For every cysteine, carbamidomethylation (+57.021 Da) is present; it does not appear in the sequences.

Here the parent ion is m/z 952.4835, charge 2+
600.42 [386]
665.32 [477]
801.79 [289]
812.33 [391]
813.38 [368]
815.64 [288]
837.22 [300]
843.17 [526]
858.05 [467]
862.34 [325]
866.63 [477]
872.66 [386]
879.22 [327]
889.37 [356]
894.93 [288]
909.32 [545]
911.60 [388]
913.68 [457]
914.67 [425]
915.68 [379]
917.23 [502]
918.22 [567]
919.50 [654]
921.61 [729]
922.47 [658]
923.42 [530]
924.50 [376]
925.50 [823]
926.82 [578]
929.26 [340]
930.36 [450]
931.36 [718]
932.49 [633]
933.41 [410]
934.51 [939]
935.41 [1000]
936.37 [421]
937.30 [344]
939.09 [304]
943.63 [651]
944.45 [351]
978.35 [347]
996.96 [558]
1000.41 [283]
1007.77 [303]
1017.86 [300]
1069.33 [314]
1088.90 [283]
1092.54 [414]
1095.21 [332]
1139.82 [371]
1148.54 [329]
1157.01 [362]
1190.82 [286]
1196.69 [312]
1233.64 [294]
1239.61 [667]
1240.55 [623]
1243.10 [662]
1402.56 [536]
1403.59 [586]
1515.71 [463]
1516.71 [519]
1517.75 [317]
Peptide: VTYSEENRIFYLQNK
Est. probability: 0.90
Also possible: nothing close
Calculated monoisotopic mass: 1902.9476 Da
Error: +2.6 ppm
Bonds covered: 5 of 14
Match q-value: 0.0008
Protein's organism: Mus musculus
Precursor neutral mass: 1902.952 Da
Order taken from the database: V1-R8, Q13-K15
Fragment ions: y5 (665.32), y6 (812.33), y7 (925.50), precursor-H2O^2+ (943.63), b9 (1092.54), b10 (1239.61), b10 13C (1240.55), b11 (1402.56), b11 13C (1403.59), b12 (1515.71), b12 13C (1516.71)

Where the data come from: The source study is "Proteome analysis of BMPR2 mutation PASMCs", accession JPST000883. Source organism: Mus musculus. Sample conditions: material: pulmonary artery smooth muscle cells; treatment: hypoxia. The proteins had been digested by trypsin. Instrument of acquisition: Orbitrap Fusion ETD. MS2 resolution: low (0.5 m/z tolerance).